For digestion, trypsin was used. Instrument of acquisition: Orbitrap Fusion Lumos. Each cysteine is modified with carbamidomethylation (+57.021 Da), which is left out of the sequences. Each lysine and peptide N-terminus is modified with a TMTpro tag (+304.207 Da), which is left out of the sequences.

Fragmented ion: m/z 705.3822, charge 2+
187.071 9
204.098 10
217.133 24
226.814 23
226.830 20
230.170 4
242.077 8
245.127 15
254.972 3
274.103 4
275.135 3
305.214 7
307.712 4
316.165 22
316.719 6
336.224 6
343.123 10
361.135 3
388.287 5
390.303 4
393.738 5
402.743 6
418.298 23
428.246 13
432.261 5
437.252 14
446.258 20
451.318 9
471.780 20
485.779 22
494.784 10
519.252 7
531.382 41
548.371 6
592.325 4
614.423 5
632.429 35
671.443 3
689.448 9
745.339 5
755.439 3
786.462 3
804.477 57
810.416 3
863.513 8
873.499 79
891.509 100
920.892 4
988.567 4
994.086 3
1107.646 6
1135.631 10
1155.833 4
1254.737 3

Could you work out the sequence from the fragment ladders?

The precursor sits at m/z 705.3822 with charge 2+, so the neutral mass is 1408.750 Da.

y series (read from the C-terminus; start 19.018, water plus a proton):
y2 204.098: +185.080 = tentatively A + N, or G + Q, order unknown
y3 275.135: +71.037 = A
y5 519.252: +244.117 = tentatively F + P, or L/I + M, order unknown
From the final y ion to the full peptide (MH+): 890.51 = a gap, not read here

b ladder from the N-terminus, baseline proton = 1.007:
b1 418.298: +417.291 = L/I with the terminal +304.21
b2 531.382: +113.084 = L/I
b3 632.429: +101.047 = T
b4 689.448: +57.019 = G
b5 804.477: +115.029 = D
b6 891.509: +87.032 = S
b7 988.567: +97.058 = P
b8 1135.631: +147.064 = F
MH+ less water exceeds the last b ion by 256.12, corresponding to perhaps Q + Q

These singly charged ions give only part of the sequence: LLTGDSPFA<185.080>. L = Leu or Ile.

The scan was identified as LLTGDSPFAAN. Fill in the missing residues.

185.080 Da is AN, whose residues add up to 185.080.
Total: 1408.752 Da calculated, 1408.750 Da from the precursor.

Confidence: confident, 99%
Marked peaks: 187.071 y2-NH3, 204.098 y2, 217.133 int. PF-CO, 245.127 int. PF, 274.103 int. TGD, 275.135 y3, 305.214 tag ion, 316.165 int. PFA, 361.135 int. TGDS, 390.303 a1, 418.298 b1, 519.252 y5, 531.382 b2, 614.423 b3-H2O, 632.429 b3, 671.443 b4-H2O, 689.448 b4, 786.462 b5-H2O, 804.477 b5, 863.513 a6, 873.499 b6-H2O, 891.509 b6, 988.567 b7, 1135.631 b8